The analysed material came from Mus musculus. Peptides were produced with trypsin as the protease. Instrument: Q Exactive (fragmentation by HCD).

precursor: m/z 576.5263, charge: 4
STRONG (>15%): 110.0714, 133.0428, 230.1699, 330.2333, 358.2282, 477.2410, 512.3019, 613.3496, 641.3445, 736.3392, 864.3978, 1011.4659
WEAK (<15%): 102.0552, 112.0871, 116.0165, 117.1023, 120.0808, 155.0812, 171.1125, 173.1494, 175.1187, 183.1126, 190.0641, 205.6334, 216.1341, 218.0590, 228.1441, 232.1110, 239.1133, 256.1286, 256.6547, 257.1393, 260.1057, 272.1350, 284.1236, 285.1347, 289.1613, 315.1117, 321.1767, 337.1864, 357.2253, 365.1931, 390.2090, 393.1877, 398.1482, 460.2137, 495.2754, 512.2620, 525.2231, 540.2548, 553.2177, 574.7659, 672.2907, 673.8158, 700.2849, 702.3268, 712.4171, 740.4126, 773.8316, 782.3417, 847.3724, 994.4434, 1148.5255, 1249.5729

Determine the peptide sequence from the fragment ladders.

With m/z 576.5263 and charge 4+, the precursor has a neutral mass of 2302.076 Da.

Reading from the C-terminal end, the y series starts at water plus a proton (19.018):
y1 175.1187: +156.1009 = R
y2 289.1613: +114.0426 = N
y3 390.2090: +101.0477 = T
y4 477.2410: +87.0320 = S
y6 736.3392: +259.0982 = possibly C(+57.02) + V, or M + Q
y7 864.3978: +128.0586 = Q
y8 1011.4659: +147.0681 = F
y9 1148.5255: +137.0596 = H
y10 1249.5729: +101.0474 = T
Delta (MH+ - last y): 1053.51 = a gap, not read here

The b series is read from the N-terminus and starts from a proton (1.007):
b1 358.2282: +357.2209 = Q with the terminal +229.16
b3 512.3019: +154.0737 = possibly G + P
b4 641.3445: +129.0426 = E
b5 740.4126: +99.0681 = V

Across the two ladders, b 740.4126 to the complement of y 1249.5729: 314.11 = a gap, not read here

Combined: [TMT6plex]-Q(154.0737 Da)EV(314.11 Da)THFQ(259.0982 Da)STNR. These steps give only the mass of each gap.

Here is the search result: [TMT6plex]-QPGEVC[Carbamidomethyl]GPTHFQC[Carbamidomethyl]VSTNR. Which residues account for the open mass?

154.0737 Da is PG, whose residues add up to 154.074.
314.11 Da is C[Carbamidomethyl]GP, whose residues add up to 314.105.
259.0982 Da is C[Carbamidomethyl]V, whose residues add up to 259.099.
Its calculated mass is 2302.079 Da, and the precursor gives 2302.076.

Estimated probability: 99%
Fragment assignments: y1 = 175.12; y2 = 289.16; y3 = 390.21; y4 = 477.24; y6 = 736.34; y7 = 864.40; y8 = 1011.47; y9 = 1148.53; y9²⁺ = 574.77; y10 = 1249.57; y11²⁺ = 673.82; y12²⁺ = 702.33; y13²⁺ = 782.34; b1 = 358.23; b3 = 512.30; b4 = 641.34; b5 = 740.41; y2-NH3 = 272.14; y4-NH3 = 460.21; y7-NH3 = 847.37; y8-NH3 = 994.44; y13-NH3²⁺ = 773.83; b3-NH3 = 495.28; a1 = 330.23; a4 = 613.35; a5 = 712.42; internal PG = 155.08; internal C[Carbamidomethyl]G-CO = 190.06; internal C[Carbamidomethyl]G = 218.06; internal VC[Carbamidomethyl]-CO = 232.11; internal TH = 239.11; internal GPT = 256.13; internal HF-CO = 257.14; internal VC[Carbamidomethyl] = 260.11; internal PGE = 284.12; internal HF = 285.13; internal C[Carbamidomethyl]GP = 315.11; internal GPTH = 393.19; immonium E = 102.06; immonium H = 110.07; immonium R-NH3 = 112.09; immonium F = 120.08; immonium C(cam) = 133.04; cleaved tag = 230.17